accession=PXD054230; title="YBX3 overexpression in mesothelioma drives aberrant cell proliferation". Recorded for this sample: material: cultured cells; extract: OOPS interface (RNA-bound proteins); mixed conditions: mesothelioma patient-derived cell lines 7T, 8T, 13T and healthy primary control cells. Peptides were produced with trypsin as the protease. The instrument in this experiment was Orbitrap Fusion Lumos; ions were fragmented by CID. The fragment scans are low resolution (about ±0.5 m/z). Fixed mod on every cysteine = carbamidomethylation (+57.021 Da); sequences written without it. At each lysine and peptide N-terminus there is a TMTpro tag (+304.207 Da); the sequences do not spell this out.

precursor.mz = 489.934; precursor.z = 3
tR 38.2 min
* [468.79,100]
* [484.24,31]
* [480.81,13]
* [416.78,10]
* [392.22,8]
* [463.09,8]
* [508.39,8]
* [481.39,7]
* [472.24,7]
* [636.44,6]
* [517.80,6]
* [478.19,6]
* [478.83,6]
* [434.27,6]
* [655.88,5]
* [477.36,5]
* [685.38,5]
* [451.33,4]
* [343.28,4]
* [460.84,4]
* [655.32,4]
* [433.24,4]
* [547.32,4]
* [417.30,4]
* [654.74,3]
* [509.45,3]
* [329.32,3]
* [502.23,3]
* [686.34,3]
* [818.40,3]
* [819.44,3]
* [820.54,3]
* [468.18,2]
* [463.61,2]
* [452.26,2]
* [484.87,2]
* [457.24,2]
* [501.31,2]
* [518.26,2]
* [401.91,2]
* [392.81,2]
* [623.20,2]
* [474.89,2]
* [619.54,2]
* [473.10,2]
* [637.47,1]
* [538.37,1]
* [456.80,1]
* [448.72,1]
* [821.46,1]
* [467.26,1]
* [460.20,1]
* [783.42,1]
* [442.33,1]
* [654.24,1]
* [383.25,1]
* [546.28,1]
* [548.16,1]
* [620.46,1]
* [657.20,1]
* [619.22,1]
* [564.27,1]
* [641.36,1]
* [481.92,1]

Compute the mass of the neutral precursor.
With 1.00728 as the proton mass, (m/z − 1.00728) × 3 = 1466.780 Da.

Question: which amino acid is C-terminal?
K, that is, lysine.

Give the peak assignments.
- y1 +K, 451.33
- y2 +G, 508.39
- y3 +Q, 636.44
- y4 2+ +M(ox), 392.22
- y5 2+ +H, 460.84
- y6 2+ +N, 517.80
- b3 +ENH, 685.38
- b4 2+ +M(ox), 416.78
- b5 2+ +Q, 480.81
- prec-H2O 3+, 484.24
- y3 isotope, 637.47

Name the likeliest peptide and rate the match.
{"ENHM(ox)QGK": "99%"}

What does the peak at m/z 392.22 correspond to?
Ion: y4 2+. m/z: 392.22. Corresponds to the last 4 residues (MQGK), charge 2+.